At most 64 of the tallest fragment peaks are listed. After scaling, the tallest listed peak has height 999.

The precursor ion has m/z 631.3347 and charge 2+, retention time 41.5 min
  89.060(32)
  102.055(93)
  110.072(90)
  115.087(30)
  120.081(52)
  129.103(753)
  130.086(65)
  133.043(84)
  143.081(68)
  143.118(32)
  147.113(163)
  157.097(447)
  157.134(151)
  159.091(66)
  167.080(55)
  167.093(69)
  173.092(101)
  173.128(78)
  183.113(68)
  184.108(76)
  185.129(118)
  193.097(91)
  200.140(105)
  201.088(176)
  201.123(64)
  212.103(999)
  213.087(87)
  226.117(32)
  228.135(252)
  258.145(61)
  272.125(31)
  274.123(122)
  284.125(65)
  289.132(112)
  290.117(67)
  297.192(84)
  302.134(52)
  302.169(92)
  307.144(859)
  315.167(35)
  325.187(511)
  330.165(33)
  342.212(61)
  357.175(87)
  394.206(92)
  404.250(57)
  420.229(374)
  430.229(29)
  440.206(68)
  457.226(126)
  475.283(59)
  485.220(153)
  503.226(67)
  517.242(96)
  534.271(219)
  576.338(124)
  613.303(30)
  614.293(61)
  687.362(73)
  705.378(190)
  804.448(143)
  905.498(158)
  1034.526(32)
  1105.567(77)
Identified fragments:
mz,ion
147.113,y1
404.250,y3
475.283,y4
576.338,y5
705.378,y6
804.448,y7
905.498,y8
1034.526,y9
1105.567,y10
157.097,b1
228.135,b2
357.175,b3
130.086,y1-17
258.145,y2-18
687.362,y6-18
394.206,y7-17^2
440.206,b4-18
129.103,a1
200.140,a2
284.125,internal-AET-18
302.134,internal-AET
330.165,internal-ETV
430.229,internal-ETAK
102.055,imm(E)
Assignment: (+43.01)-LAETVETAKEK (prob. 90%)
Mods: carbamylation on the N-terminus | Matched intensity: 36% | Neutral mass: 1260.655 Da | Order not fixed by the main ion series: K9-E10

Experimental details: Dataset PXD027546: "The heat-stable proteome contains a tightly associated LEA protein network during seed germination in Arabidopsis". Taxon: Arabidopsis thaliana. Sample conditions: strain: Col-0; genotype: wild type; extract: heat-stable protein fraction. For digestion, trypsin was used. Fragmentation by HCD; spectra measured on Q Exactive HF.